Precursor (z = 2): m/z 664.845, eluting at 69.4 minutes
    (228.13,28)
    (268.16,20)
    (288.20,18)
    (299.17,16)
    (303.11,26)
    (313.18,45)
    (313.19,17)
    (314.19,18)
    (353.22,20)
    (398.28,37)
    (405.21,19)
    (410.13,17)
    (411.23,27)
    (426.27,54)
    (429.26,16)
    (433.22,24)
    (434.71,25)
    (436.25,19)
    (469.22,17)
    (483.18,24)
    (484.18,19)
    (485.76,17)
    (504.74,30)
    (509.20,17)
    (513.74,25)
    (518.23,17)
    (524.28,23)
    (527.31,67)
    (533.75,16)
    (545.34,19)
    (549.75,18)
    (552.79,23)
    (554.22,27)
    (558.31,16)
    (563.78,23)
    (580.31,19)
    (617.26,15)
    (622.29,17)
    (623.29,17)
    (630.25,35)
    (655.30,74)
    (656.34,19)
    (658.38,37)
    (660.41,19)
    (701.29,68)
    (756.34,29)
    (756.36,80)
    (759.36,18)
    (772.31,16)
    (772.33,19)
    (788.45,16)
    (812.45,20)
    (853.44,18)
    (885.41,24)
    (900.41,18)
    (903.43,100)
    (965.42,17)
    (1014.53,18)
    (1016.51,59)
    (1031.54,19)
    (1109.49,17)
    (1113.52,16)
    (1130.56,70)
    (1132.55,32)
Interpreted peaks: 313.18 (b3); 398.28 (a4); 411.23 (y4); 426.27 (b4); 483.18 (internal-TEDH); 563.78 (b10^2); 655.30 (y6); 656.34 (p-NH3^2); 756.36 (y7); 885.41 (y8-H2O); 903.43 (y8); 1016.51 (y9); 1113.52 (y10-NH3); 1130.56 (y10)
Suggested sequence: VVNLFTEDHAAL
Conf.: 99%
Also possible: none close
Measured neutral mass: 1327.675 Da
Stretches of unproven order: E7-D8, H9-A10, A11-L12

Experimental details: The sample comes from Flavobacterium johnsoniae. Proteins were digested with trypsin. The instrument in this experiment was timsTOF Pro.